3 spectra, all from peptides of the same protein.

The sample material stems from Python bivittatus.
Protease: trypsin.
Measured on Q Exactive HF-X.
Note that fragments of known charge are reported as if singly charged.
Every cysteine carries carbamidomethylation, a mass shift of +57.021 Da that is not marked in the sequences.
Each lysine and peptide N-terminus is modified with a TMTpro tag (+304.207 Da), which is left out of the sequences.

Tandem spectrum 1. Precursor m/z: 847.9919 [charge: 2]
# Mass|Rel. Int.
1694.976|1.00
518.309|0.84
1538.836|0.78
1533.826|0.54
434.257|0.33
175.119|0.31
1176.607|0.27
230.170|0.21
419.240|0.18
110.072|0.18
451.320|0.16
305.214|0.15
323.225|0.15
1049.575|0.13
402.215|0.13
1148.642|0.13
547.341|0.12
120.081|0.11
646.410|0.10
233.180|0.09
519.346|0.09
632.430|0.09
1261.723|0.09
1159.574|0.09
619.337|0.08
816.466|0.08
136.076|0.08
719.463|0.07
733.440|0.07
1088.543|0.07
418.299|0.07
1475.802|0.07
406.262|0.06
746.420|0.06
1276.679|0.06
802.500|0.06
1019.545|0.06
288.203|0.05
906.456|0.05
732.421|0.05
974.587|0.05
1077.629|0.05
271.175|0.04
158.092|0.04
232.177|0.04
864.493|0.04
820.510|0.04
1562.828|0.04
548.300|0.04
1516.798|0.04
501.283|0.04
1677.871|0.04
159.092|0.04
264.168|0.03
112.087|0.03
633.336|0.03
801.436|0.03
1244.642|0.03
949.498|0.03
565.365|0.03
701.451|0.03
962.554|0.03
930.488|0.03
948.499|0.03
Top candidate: EIVSLQASFQLR, 99%
Peak labels:
- R-NH3 immonium, 112.087
- F immonium, 120.081
- y1-NH3+, 158.092
- y1+, 175.119
- y2-NH3+, 271.175
- y2+, 288.203
- cleaved tag, 305.214
- a1+, 406.262
- b1+, 434.257
- a2+, 519.346
- b2+, 547.341
- y5-NH3+, 633.336
- b3+, 646.410
- b4+, 733.440
- b6+, 974.587
- y9+, 1049.575
- y10+, 1148.642
- y11+, 1261.723
- precursor+, 1694.976

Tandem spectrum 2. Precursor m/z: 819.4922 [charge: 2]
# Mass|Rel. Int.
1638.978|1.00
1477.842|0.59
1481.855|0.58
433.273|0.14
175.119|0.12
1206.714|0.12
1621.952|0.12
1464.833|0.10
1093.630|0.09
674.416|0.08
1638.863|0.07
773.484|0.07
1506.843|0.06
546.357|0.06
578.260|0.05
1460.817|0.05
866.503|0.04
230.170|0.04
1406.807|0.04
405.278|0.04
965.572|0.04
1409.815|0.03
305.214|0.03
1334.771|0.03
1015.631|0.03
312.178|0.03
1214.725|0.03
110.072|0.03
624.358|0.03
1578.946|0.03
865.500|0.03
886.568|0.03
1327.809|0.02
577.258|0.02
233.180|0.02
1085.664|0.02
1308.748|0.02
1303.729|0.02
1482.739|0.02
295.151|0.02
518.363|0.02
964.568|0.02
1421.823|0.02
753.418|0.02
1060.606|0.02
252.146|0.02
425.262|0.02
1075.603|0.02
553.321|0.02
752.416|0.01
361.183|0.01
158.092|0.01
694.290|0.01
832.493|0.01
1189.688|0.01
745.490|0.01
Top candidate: QIQVLQAQLHR, 99%
Peak labels:
- H immonium, 110.072
- y1-NH3+, 158.092
- y1+, 175.119
- y2-NH3+, 295.151
- cleaved tag, 305.214
- y2+, 312.178
- a1+, 405.278
- y3+, 425.262
- b1+, 433.273
- a2+, 518.363
- b2+, 546.357
- y4+, 553.321
- y5+, 624.358
- b3+, 674.416
- a4+, 745.490
- y6+, 752.416
- b4+, 773.484
- y7+, 865.500
- b5+, 886.568
- y8+, 964.568
- y9-NH3+, 1075.603
- b7+, 1085.664

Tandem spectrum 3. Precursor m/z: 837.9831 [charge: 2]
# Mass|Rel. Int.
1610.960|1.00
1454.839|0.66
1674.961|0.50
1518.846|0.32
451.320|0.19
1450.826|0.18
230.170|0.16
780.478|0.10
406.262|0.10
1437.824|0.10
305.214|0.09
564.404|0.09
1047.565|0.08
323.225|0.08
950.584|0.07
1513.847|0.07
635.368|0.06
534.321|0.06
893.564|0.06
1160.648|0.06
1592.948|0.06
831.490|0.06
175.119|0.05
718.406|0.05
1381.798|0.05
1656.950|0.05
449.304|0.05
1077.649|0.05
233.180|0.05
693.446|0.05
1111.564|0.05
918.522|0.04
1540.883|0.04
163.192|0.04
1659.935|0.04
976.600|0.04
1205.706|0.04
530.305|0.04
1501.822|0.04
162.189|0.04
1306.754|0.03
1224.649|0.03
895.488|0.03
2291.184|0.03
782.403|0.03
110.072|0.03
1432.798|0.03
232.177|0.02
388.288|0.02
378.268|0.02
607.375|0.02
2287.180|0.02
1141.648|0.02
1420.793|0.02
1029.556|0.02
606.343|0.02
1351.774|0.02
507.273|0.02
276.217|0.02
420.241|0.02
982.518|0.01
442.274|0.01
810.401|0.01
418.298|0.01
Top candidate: TQTM(+15.99)LSELK, 99%
Peak labels:
- cleaved tag, 305.214
- a1+, 378.268
- b1+, 406.262
- y1+, 451.320
- b2+, 534.321
- y2+, 564.404
- a3+, 607.375
- b3+, 635.368
- y3+, 693.446
- b4-CH4SO+, 718.406
- y4+, 780.478
- b4+, 782.403
- b5-CH4SO+, 831.490
- y5+, 893.564
- b5+, 895.488
- b6-CH4SO+, 918.522
- y6-CH4SO+, 976.600
- b6+, 982.518
- b7-CH4SO+, 1047.565
- y7-CH4SO+, 1077.649
- b7+, 1111.564
- y7+, 1141.648
- b8-CH4SO+, 1160.648
- y8-CH4SO+, 1205.706
- b8+, 1224.649
- precursor+, 1674.961

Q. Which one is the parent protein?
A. Sarcolemmal membrane-associated protein (SLMAP, A0A9F2QB94).

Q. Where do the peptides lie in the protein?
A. QIQVLQAQLHR (562-572), EIVSLQASFQLR (647-658), TQTMLSELK (775-783).

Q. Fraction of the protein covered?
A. 32/845 residues (4%).